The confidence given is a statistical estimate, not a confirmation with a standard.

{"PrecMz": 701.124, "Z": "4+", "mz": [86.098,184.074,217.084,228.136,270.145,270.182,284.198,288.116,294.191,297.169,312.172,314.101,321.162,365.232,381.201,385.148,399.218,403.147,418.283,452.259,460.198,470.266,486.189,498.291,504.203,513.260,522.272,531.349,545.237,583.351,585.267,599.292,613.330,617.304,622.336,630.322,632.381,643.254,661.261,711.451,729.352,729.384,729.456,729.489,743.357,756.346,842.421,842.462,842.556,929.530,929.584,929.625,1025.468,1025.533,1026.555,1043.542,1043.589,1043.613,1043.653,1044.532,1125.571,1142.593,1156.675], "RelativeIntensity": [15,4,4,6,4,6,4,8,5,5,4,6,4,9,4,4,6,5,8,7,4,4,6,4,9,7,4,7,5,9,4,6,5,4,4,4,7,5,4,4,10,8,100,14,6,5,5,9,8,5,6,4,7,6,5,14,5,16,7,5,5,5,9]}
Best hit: VGLLDC[Carbamidomethyl]ALNSVTADSEINSLPTISALK (90%)
Theoretical neutral mass: 2800.4528 Da
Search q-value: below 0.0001
Protein: Nucleolar protein 10 (NOL10, Q9BSC4)
Residues: 211-237
Taxon: Homo sapiens
Neutral mass: 2800.467 Da
Residues whose order the peaks leave open: V1-L3, L4-D5, C6-A7, L8-V11, T12-E16, S19-L20, P21-T22, I23-K27
Peaks accounted for: {"86.098": "Imm-L/I", "270.182": "b3", "284.198": "internal-GLL", "365.232": "y7(2+)", "403.147": "internal-ADSE", "470.266": "internal-PTISA", "498.291": "b5", "531.349": "y5", "583.351": "internal-PTISAL", "711.451": "y7-H2O", "729.352": "b7", "729.456": "y7", "929.584": "y9", "1043.613": "y10", "1125.571": "b11-NH3", "1142.593": "b11", "1156.675": "y11"}

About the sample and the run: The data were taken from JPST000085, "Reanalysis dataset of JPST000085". Organism(s): Homo sapiens. Sample details: strain: 585A1 induced pluripotent stem cell line; material: cells. The digesting enzyme was trypsin. Acquired on TripleTOF 5600.